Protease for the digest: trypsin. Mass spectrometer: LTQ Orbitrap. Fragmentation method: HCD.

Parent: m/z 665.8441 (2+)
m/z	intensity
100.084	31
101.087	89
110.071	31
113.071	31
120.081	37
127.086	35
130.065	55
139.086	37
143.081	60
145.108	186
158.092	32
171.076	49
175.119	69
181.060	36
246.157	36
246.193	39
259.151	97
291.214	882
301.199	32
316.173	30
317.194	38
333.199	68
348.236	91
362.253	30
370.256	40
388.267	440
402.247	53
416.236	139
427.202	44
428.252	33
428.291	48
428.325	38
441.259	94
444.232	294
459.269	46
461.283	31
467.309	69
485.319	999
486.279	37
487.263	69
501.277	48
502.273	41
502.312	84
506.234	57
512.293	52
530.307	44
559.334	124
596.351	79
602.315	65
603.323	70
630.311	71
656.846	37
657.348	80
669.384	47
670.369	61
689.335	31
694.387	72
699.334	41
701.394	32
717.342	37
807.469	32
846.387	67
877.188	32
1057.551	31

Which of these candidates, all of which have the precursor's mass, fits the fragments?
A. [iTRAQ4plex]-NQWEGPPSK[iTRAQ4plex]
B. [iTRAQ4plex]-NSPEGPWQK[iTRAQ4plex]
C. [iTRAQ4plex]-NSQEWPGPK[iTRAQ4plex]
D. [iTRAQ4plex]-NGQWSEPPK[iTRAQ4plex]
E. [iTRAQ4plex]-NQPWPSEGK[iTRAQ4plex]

Answer: D
Matching b and y ions: 2 for A, 2 for B, 3 for C, 10 for D and 3 for E.

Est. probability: 0.90
Ions assigned:
intact tag: 145.108
b1: 259.151
y1: 291.214
b2: 316.173
y2-H2O: 370.256
y2: 388.267
a3: 416.236
b3-NH3: 427.202
b3: 444.232
y3-H2O: 467.309
y3: 485.319
y4-H2O: 596.351
a4: 602.315
b4: 630.311
parent-H2O^2: 656.846
b5-H2O: 699.334
y5: 701.394
b5: 717.342
b6: 846.387